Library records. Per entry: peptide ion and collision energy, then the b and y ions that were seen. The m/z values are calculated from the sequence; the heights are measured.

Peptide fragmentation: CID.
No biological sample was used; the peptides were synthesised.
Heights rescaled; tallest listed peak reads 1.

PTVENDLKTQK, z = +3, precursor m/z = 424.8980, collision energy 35
537.793   1.00 [y(9)^2]
588.317   0.85 [y(10)^2]
309.203   0.84 [y(5)^2]
656.289   0.40 [b(6)]
376.219   0.32 [y(3)]
488.259   0.18 [y(8)^2]
504.314   0.17 [y(4)]
199.108   0.11 [b(2)]
617.398   0.08 [y(5)]
499.761   0.06 [b(9)^2]
541.262   0.06 [b(5)]
449.237   0.05 [b(8)^2]
563.791   0.05 [b(10)^2]
147.113   0.04 [y(1)]
252.661   0.04 [y(4)^2]
769.373   0.04 [b(7)]
846.468   0.04 [y(7)]
298.176   0.03 [b(3)]
366.716   0.03 [y(6)^2]
975.511   0.02 [y(8)]
732.425   0.01 [y(6)]

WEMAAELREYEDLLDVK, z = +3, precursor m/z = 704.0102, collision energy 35
897.951   1.00 [y(15)^2]
832.430   0.28 [y(14)^2]
796.912   0.15 [y(13)^2]
962.472   0.14 [y(16)^2]
316.129   0.12 [b(2)]
696.872   0.11 [y(11)^2]
761.393   0.09 [y(12)^2]
246.181   0.07 [y(2)]
932.925   0.07 [b(15)^2]
587.376   0.04 [y(5)]
640.292   0.04 [b(10)^2]
447.170   0.03 [b(3)]
762.327   0.02 [b(12)^2]
818.869   0.02 [b(13)^2]
831.371   0.02 [b(7)]
875.411   0.02 [b(14)^2]
518.207   0.01 [b(4)]
589.244   0.01 [b(5)]
718.286   0.01 [b(6)]
982.459   0.01 [b(16)^2]

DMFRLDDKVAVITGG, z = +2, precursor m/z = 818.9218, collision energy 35
744.461   1.00 [y(8)]
893.382   0.39 [b(7)]
702.371   0.36 [b(12)^2]
778.355   0.30 [b(6)]
761.408   0.29 [y(14)^2]
752.895   0.24 [b(13)^2]
1290.651   0.22 [b(11)]
645.829   0.19 [b(11)^2]
1120.546   0.13 [b(9)]
1191.583   0.12 [b(10)]
1021.477   0.11 [b(8)]
781.406   0.10 [b(14)^2]
859.488   0.10 [y(9)]
550.244   0.09 [b(4)]
596.295   0.09 [b(10)^2]
560.776   0.08 [b(9)^2]
663.328   0.08 [b(5)]
695.888   0.05 [y(13)^2]
511.242   0.04 [b(8)^2]
347.193   0.03 [y(4)]
616.366   0.03 [y(7)]
446.261   0.02 [y(5)]
517.298   0.02 [y(6)]
544.303   0.02 [y(11)^2]
622.354   0.02 [y(12)^2]
1403.735   0.02 [b(12)]
974.515   0.01 [y(10)]
1087.599   0.01 [y(11)]

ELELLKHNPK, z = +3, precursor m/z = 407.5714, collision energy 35
312.185   1.00 [y(5)^2]
598.345   0.87 [b(5)]
243.134   0.53 [b(2)]
147.113   0.43 [y(1)]
623.362   0.32 [y(5)]
372.177   0.22 [b(3)]
368.727   0.18 [y(6)^2]
485.261   0.16 [b(4)]
537.801   0.15 [b(9)^2]
244.166   0.14 [y(2)]
363.723   0.14 [b(6)^2]
489.274   0.13 [b(8)^2]
546.332   0.13 [y(9)^2]
495.267   0.09 [y(4)]
977.541   0.09 [b(8)]
358.208   0.08 [y(3)]
248.137   0.05 [y(4)^2]
432.253   0.04 [b(7)^2]
978.573   0.03 [y(8)]
1091.657   0.01 [y(9)]

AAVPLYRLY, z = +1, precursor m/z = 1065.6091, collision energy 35
771.451   1.00 [b(7)]
884.535   0.46 [b(8)]
824.466   0.34 [y(6)]
615.350   0.08 [b(6)]
614.330   0.07 [y(4)]
923.535   0.07 [y(7)]
451.266   0.04 [y(3)]
452.287   0.03 [b(5)]
727.414   0.02 [y(5)]
994.572   0.02 [y(8)]

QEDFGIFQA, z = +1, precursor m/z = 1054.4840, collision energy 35
965.436   1.00 [b(8)]
690.309   0.85 [b(6)]
837.378   0.72 [b(7)]
682.356   0.24 [y(6)]
797.383   0.18 [y(7)]
365.182   0.14 [y(3)]
535.287   0.11 [y(5)]
520.204   0.10 [b(4)]
577.225   0.07 [b(5)]
373.135   0.04 [b(3)]
478.266   0.03 [y(4)]
926.425   0.03 [y(8)]

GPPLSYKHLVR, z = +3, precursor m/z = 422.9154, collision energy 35
556.832   1.00 [y(9)^2]
155.081   0.06 [b(2)]
452.250   0.04 [b(5)]
372.208   0.03 [b(7)^2]
508.306   0.03 [y(8)^2]
262.669   0.02 [y(4)^2]
524.330   0.02 [y(4)]
387.271   0.01 [y(3)]

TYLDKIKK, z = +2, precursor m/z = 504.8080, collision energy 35
744.498   1.00 [y(6)]
265.118   0.45 [b(2)]
734.408   0.35 [b(6)]
862.503   0.31 [b(7)]
631.414   0.29 [y(5)]
493.229   0.23 [b(4)]
516.387   0.21 [y(4)]
454.284   0.19 [y(7)^2]
372.753   0.12 [y(6)^2]
275.208   0.09 [y(2)]
621.324   0.09 [b(5)]
431.755   0.08 [b(7)^2]
388.292   0.07 [y(3)]
147.113   0.06 [y(1)]
378.202   0.06 [b(3)]
258.697   0.02 [y(4)^2]
316.211   0.01 [y(5)^2]
367.708   0.01 [b(6)^2]